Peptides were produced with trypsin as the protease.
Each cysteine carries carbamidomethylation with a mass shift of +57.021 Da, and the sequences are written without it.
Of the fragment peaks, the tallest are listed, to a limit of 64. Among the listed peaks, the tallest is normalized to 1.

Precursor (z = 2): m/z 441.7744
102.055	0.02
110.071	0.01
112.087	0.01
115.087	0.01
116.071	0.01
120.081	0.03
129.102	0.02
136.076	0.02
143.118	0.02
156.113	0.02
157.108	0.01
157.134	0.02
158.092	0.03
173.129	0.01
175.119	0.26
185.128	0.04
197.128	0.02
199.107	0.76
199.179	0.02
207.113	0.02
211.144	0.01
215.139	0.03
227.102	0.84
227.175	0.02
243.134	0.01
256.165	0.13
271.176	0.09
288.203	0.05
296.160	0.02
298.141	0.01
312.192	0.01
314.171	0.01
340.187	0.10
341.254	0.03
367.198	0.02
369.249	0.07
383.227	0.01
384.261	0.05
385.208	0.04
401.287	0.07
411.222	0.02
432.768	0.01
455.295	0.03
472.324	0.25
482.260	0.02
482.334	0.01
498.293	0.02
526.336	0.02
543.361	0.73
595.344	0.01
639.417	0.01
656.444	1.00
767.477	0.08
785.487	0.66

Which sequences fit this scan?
{"PEIAALIR": "99%"}

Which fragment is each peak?
ion	m/z
y6	656.44
b2	227.10
a2	199.11
y5	543.36
y7	785.49
y1	175.12
y4	472.32
int. IAA	256.17
b3	340.19
y2-17	271.18
y7-18	767.48
y3	401.29
int. IAAL	369.25
y3-17	384.26
y2	288.20
int. IA	185.13
int. EIAA	385.21
y1-17	158.09
int. EI-28	215.14
y4-17	455.30
int. LI-28	199.18
b4	411.22
int. IA-28	157.13
E immonium	102.06
int. EIA-18	296.16
y5-17	526.34
int. LI	227.18
b5	482.26
int. EIA	314.17
parent-18^2	432.77
int. EI	243.13
y6-17	639.42
y1-18	157.11
b6	595.34
R-17 immonium	112.09
a3	312.19
a4	383.23

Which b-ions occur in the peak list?
b2, b3, b4, b5 and b6.

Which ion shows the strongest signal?
m/z 656.444 = y6; the last 6 residues (IAALIR), charge 1+.